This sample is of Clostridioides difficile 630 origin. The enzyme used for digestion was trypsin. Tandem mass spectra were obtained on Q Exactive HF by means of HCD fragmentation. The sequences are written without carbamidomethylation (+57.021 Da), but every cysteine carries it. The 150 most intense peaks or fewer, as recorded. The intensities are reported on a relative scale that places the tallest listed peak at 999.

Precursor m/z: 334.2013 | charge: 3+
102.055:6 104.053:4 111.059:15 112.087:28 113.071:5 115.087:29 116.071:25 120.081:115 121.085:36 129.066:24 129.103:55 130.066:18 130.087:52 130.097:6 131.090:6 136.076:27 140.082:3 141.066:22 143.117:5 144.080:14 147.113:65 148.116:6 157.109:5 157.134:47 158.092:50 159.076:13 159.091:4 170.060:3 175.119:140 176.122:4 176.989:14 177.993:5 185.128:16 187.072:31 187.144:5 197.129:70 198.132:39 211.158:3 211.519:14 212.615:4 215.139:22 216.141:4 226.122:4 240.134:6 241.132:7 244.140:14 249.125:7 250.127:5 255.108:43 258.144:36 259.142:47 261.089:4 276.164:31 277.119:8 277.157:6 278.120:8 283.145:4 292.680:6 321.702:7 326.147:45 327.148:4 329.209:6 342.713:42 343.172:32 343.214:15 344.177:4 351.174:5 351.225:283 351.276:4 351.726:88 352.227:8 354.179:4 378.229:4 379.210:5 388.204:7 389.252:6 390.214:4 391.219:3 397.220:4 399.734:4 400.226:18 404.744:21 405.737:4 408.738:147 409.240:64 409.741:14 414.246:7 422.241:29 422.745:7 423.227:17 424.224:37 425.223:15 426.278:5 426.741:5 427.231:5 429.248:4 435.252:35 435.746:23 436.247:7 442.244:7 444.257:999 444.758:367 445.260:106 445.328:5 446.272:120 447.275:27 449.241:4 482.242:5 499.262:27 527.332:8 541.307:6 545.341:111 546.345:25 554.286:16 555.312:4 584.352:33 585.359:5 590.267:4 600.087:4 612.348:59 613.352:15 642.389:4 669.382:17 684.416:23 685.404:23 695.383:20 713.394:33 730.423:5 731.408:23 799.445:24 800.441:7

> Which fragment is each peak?
R-NH3 immonium (112.087), y1-H2O (157.109), a2 (157.134), y1-NH3 (158.092), internal AD-CO (159.076), y1 (175.119), y1 iso1 (176.122), b2 (185.128), internal AD (187.072), internal IT-CO (187.144), internal IT-H2O (197.129), internal IT (215.139), internal IT iso1 (216.141), y2-NH3 (259.142), y2 (276.164), y6-NH3^2+ (342.713), internal ADR (343.172), y6-NH3^2+ iso1 (343.214), internal ADR iso1 (344.177), y6^2+ (351.225), y6^2+ iso1 (351.726), y6^2+ iso2 (352.227), y3 (389.252), y7-H2O^2+ (399.734), y7-NH3^2+ (400.226), y7^2+ (408.738), y7^2+ iso1 (409.240), y7^2+ iso2 (409.741), y4-NH3 (429.248), y8-H2O^2+ (435.252), y8-NH3^2+ (435.746), y8-NH3^2+ iso1 (436.247), internal ADRV (442.244), y8^2+ (444.257), y8^2+ iso1 (444.758), y8^2+ iso2 (445.260), y4 (446.272), y4 iso1 (447.275), y5-H2O (527.332), y5 (545.341), y5 iso1 (546.345), a6 (584.352), a6 iso1 (585.359), b6 (612.348), b6 iso1 (613.352), y6-NH3 (684.416), y7-NH3 (799.445)

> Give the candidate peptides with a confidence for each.
IADRVGITR (99%)

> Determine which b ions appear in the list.
b2 and b6.

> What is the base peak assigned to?
m/z 444.257: y8^2+, the last 8 residues (ADRVGITR), charge 2+.